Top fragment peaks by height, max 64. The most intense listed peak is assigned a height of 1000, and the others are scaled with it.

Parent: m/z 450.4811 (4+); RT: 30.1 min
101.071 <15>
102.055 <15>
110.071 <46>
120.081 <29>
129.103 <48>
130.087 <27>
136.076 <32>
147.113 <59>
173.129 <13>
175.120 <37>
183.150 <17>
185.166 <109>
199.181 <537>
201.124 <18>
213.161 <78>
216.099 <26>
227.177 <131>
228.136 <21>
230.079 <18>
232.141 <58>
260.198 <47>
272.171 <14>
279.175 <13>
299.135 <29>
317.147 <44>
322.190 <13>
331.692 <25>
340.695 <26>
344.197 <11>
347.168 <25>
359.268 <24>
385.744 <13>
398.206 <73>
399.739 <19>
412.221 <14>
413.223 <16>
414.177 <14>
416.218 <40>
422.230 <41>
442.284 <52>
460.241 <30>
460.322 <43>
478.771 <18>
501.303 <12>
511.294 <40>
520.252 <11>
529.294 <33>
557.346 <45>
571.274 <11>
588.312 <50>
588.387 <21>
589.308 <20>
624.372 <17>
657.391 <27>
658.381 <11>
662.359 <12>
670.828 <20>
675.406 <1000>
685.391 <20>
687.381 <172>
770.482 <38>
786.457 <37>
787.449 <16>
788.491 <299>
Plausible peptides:
1. RATIHTYLATSDM(ox)FR	90%
Elemental formula: C78H123N23O24S; Share of listed intensity explained: 9%; Bonds covered: 6 of 14; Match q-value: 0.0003; Source protein: 2-isopropylmalate synthase 2, mitochondrial (LEU9, Q12166); Protein positions: 149-163; Neutral mass: 1797.895 Da
Explained peaks: 110.071 (immonium H) | 120.081 (immonium F) | 136.076 (immonium Y) | 175.120 (y1) | 322.190 (y2) | 331.692 (b6-H2O++) | 340.695 (b6++) | 413.223 (b7-H2O++) | 422.230 (b7++) | 442.284 (b4) | 478.771 (b8++) | 520.252 (y4-CH4SO)

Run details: The biological source of the sample is Saccharomyces cerevisiae. Sample details: material: mitochondria; genotype: fmp40 deletion; method: Orbitrap Exploris 480, DDA positive mode. Protein digestion was performed with trypsin. Dissociation method: HCD.